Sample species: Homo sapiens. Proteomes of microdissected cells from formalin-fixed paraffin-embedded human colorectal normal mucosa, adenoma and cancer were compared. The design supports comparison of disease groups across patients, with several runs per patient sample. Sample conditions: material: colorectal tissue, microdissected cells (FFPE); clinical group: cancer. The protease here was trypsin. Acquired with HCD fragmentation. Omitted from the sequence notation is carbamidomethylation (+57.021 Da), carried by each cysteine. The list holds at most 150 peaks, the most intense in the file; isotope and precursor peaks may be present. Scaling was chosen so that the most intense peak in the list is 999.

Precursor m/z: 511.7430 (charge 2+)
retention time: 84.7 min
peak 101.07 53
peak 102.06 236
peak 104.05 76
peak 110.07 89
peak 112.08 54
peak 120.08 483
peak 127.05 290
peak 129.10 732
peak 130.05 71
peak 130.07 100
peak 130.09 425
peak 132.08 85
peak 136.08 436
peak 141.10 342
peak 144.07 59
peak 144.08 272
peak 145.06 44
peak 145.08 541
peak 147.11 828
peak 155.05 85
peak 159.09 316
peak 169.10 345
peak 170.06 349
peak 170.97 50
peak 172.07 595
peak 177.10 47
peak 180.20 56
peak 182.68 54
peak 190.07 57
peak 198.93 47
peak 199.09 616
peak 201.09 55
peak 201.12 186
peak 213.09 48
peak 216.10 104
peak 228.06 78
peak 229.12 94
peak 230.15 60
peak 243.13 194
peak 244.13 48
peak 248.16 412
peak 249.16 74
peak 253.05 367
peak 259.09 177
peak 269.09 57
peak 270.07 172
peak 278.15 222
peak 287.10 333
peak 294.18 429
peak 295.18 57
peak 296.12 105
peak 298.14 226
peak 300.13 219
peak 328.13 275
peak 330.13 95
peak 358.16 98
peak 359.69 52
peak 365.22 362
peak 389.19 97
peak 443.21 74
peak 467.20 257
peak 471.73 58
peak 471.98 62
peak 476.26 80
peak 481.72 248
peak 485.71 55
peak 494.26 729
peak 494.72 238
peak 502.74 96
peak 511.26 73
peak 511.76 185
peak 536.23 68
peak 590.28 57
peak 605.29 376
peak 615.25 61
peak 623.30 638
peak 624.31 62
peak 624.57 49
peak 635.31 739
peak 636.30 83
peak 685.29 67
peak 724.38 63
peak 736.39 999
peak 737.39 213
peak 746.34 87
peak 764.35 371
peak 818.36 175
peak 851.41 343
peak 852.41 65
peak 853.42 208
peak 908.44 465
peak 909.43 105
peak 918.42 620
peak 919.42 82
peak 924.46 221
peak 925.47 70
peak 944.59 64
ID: NGDLEEAFK
Probability: 99%
Calculated monoisotopic mass: 1021.4716 Da
Mass error: -0.2 ppm
Matched intensity: 45%
Backbone bonds with an ion: 8 of 8
Source protein: DNA excision repair protein ERCC-6-like (ERCC6L, Q2NKX8)
Residues: 34-42
Order not fixed by the main ion series: none
Ion assignments: 102.06 = immonium E, 120.08 = immonium F, 129.10 = y1-H2O, 130.09 = y1-NH3, 144.08 = a2, 147.11 = y1, 155.05 = b2-NH3, 172.07 = b2, 269.09 = b3-H2O, 270.07 = b3-NH3, 287.10 = b3, 294.18 = y2, 295.18 = y2 M+1, 330.13 = internal EEA, 358.16 = internal DLE, 359.69 = y6-H2O²⁺, 365.22 = y3, 443.21 = internal LEEA, 476.26 = y4-H2O, 494.26 = y4, 502.74 = p-H2O²⁺, 605.29 = y5-H2O, 623.30 = y5, 624.31 = y5 M+1, 736.39 = y6, 737.39 = y6 M+1, 851.41 = y7, 852.41 = y7 M+1, 908.44 = y8, 909.43 = y8 M+1